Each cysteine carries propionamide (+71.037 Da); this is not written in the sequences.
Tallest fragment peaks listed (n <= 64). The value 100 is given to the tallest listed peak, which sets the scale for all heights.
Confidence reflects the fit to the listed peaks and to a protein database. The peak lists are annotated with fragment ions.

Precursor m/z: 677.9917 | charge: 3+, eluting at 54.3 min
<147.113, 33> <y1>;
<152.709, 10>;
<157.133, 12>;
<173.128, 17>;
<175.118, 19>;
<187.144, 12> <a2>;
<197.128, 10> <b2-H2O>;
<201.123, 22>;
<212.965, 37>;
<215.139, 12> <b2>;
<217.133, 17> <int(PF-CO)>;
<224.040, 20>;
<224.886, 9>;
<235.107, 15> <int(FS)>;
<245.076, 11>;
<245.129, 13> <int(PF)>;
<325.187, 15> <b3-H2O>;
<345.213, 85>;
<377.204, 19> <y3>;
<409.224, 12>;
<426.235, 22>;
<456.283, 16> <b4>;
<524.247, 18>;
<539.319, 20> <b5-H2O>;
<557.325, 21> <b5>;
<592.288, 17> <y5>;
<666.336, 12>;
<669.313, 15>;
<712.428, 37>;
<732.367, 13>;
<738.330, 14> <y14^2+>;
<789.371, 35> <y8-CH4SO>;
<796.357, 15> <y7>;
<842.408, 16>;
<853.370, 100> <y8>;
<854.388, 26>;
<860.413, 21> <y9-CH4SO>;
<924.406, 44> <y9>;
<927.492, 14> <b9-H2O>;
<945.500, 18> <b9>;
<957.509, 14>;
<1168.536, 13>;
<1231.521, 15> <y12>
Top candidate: ITQLTPFSGYAGGM(+15.99)SQTEK (confidence 0.99)
PTMs: oxidation on M14
Chemical formula: C88H138N22O31S
Precursor mass error: -4.2 ppm
Explained intensity: 53%
Organism: Bos taurus
Measured neutral mass: 2030.953 Da
Order taken from the database: I1-T2, Q3-L4, P6-F7, S8-G9, G13-M14, S15-Q16, T17-E18

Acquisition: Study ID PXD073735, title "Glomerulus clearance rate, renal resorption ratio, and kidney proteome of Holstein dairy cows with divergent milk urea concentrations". Sampled organism(s): Bos taurus. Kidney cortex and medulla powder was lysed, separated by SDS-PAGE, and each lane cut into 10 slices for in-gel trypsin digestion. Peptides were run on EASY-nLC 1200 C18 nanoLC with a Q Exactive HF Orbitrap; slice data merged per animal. Experimental condition: strain: German Holstein; material: kidney cortex and medulla; medium: total mixed ration, 15% crude protein. Cleaved with trypsin. MS used: Q Exactive HF.